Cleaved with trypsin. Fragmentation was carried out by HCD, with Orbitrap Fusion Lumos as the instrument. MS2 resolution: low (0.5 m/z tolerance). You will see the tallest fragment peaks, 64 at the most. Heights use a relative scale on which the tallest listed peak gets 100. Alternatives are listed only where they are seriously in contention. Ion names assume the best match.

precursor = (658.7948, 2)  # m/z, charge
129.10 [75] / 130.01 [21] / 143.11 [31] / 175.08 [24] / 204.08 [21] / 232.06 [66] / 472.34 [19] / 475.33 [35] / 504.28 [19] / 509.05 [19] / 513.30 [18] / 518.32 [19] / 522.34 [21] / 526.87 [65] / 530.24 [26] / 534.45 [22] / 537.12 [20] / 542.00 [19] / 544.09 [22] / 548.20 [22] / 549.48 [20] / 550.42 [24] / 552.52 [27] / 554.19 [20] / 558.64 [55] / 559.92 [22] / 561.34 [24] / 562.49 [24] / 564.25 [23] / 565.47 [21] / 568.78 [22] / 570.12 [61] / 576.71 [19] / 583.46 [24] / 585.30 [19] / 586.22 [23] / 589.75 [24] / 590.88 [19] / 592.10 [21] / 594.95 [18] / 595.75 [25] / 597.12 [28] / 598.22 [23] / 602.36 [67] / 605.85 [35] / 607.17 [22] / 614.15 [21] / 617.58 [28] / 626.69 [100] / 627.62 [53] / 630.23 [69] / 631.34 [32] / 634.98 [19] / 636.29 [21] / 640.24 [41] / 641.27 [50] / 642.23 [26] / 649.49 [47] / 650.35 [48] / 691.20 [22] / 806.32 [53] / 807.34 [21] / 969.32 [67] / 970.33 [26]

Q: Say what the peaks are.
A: 175.08 y1 +R, 232.06 y2 +G, 475.33 y4 +KD, 691.20 y6 +TD, 806.32 y7 +D, 969.32 y8 +Y, 558.64 y9++ +M(ox), 602.36 y10++ +S, 649.49 p-H2O++, 807.34 y7 M+1

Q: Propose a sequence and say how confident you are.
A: LSM(ox)YDTDKDGR
Certainty: very high
Alternative assignments: -

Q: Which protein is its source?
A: EF-hand domain-containing protein (A0A913WWU1), residues 112 to 122.

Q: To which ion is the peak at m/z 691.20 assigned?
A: At m/z 691.20: y6, corresponding to the last 6 residues (TDKDGR), charge 1+.

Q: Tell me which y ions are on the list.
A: y1, y2, y4, y6, y7, y8, y9 and y10.

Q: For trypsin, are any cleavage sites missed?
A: 1 skipped, after K8.